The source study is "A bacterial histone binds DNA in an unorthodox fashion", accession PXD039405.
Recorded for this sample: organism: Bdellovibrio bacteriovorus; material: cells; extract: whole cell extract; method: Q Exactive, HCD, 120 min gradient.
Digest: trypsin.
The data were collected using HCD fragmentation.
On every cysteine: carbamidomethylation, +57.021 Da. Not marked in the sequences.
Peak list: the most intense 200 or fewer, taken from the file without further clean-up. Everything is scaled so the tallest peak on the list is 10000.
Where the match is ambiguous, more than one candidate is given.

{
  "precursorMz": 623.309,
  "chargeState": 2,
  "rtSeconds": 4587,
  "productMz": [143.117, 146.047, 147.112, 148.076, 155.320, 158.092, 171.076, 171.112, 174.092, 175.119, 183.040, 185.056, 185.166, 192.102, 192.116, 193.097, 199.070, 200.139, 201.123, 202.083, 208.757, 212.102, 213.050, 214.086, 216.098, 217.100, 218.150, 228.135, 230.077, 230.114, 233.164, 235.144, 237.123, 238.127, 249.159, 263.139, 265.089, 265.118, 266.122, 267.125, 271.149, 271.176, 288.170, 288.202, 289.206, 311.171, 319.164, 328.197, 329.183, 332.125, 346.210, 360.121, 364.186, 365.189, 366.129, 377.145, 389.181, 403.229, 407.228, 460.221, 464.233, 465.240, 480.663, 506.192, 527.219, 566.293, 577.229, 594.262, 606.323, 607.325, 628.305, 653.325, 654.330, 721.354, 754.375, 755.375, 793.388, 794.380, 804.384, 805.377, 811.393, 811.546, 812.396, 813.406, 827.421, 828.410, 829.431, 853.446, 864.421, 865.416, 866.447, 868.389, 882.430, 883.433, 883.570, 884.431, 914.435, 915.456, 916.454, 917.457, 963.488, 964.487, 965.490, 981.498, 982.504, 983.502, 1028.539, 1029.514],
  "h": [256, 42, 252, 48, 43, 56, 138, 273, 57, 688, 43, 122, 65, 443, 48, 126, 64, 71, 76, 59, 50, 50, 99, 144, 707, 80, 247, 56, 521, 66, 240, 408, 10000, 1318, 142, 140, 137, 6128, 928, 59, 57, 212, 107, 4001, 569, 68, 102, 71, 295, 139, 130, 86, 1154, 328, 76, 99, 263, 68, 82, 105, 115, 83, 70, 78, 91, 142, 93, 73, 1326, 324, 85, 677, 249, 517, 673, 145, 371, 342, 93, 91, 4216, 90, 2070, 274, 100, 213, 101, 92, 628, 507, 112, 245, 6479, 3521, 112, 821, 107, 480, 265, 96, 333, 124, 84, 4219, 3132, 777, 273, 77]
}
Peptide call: TYVAGTSYDLR
Match confidence: high
Modifications: none; Formula: C55H84N14O19; Calculated mass: 1244.6037 Da; Share of listed intensity explained: 83%; Cleavages seen: 9 of 10; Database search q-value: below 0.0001; From protein: Transketolase (B9G79_02120, A0A1Z3N4N1); Order taken from the database: T1-Y2
Peak annotations:
143.117	internal VA-CO
158.092	y1-NH3
171.112	internal VA
175.119	y1
212.102	internal AGT-H2O
228.135	internal VAG
230.114	internal AGT
235.144	internal YV-CO
237.123	a2
238.127	a2 M+1
263.139	internal YV
265.118	b2
266.122	b2 M+1
267.125	b2 M+2
271.176	y2-NH3
288.202	y2
289.206	y2 M+1
329.183	internal VAGT
364.186	b3
365.189	b3 M+1
366.129	internal SYD
403.229	y3
566.293	y4
653.325	y5
654.330	y5 M+1
754.375	y6
755.375	y6 M+1
793.388	y7-H2O
811.393	y7
812.396	y7 M+1
813.406	y7 M+2
864.421	y8-H2O
882.430	y8
883.433	y8 M+1
884.431	y8 M+2
963.488	y9-H2O
964.487	y9-H2O M+1
965.490	y9-H2O M+2
981.498	y9
982.504	y9 M+1
983.502	y9 M+2